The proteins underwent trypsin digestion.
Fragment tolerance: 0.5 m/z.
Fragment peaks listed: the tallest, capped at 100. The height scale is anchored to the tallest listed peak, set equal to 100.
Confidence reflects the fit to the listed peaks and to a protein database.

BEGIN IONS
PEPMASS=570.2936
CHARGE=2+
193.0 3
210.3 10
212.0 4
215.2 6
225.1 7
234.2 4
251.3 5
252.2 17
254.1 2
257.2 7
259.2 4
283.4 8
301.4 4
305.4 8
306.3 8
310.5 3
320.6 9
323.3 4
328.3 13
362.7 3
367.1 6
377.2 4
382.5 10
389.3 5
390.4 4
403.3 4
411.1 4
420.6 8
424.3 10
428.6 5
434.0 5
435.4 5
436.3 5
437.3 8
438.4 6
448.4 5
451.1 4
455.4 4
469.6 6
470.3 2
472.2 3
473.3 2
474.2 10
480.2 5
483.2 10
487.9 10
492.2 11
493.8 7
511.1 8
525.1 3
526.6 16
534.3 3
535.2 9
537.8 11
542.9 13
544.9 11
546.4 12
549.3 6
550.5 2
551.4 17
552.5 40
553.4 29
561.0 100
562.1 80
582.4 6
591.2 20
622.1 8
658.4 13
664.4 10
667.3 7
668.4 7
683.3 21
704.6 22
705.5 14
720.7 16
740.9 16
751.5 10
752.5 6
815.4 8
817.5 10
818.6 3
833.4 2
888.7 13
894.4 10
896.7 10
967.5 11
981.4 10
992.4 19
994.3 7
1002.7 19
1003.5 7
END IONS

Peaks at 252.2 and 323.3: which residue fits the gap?
A difference of 71.1 is observed; it matches alanine (A), residue mass 71.0.

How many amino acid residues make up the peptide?
The peptide has 10 residues.

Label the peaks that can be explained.
389.3 y3 +NQK; 591.2 y5 +SD; 704.6 y6 +L; 817.5 y7 +L; 888.7 y8 +A; 1002.7 y9 +N; 252.2 b2 +HN; 323.3 b3 +A; 436.3 b4 +L; 549.3 b5 +L; 751.5 b7 +SD; 234.2 b2-18; 306.3 b3-17; 561.0 parent-18^2+; 550.5 b5 iso1; 752.5 b7 iso1; 818.6 y7 iso1; 1003.5 y9 iso1

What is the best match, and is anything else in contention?
HNALLSDNQK 98%

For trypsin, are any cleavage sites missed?
No missed cleavages.